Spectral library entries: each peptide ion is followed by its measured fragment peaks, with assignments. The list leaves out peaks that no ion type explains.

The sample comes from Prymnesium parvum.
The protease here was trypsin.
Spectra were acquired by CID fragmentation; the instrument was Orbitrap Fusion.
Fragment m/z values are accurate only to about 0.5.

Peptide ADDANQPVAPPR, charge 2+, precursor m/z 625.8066
302.04 ... 0.03 = b3
319.02 ... 0.11 = y6(2+)
369.20 ... 1.00 = y3
370.19 ... 0.12 = y3 M+1
440.36 ... 0.16 = y4
441.18 ... 0.05 = y4 M+1
487.09 ... 0.04 = b5
587.21 ... 0.03 = a6
598.22 ... 0.11 = b6-NH3
599.04 ... 0.03 = b6-NH3 M+1
615.27 ... 0.16 = b6
616.15 ... 0.05 = b6 M+1
616.79 ... 0.25 = precursor-H2O(2+)
636.36 ... 0.28 = y6
811.35 ... 0.07 = b8
864.37 ... 0.04 = b9-H2O
878.53 ... 0.05 = y8
882.40 ... 0.54 = b9
883.29 ... 0.18 = b9 M+1
932.52 ... 0.16 = y9-NH3
933.48 ... 0.10 = y9-NH3 M+1
Certainty: 0.99

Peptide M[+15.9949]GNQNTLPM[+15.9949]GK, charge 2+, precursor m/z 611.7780
204.98 ... 0.04 = b2
319.15 ... 0.03 = b3
351.15 ... 0.02 = y3
448.25 ... 1.00 = y4
449.18 ... 0.03 = y4 M+1
561.25 ... 0.13 = b5 or y5
602.80 ... 0.17 = precursor-H2O(2+)
757.44 ... 0.15 = b7-H2O
758.35 ... 0.22 = b7-NH3 or y7-H2O
775.37 ... 0.31 = b7
904.41 ... 0.04 = y8
1018.70 ... 0.03 = y9
Certainty: 0.99

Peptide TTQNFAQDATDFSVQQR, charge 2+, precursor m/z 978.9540
431.19 ... 0.57 = y3
592.29 ... 0.43 = b5
617.37 ... 1.00 = y5
764.49 ... 0.97 = y6
791.48 ... 0.17 = b7
877.94 ... 0.30 = y15(2+)
879.43 ... 0.61 = y7
888.52 ... 0.19 = b8-H2O
889.29 ... 0.26 = b8-NH3
969.89 ... 0.77 = precursor-H2O(2+)
1051.54 ... 0.42 = y9
1078.53 ... 0.37 = b10
1166.46 ... 0.73 = y10
1294.48 ... 0.33 = y11
1340.51 ... 0.21 = b12
1365.68 ... 0.93 = y12
1366.73 ... 0.34 = y12 M+1
1427.65 ... 0.28 = b13
Certainty: 0.99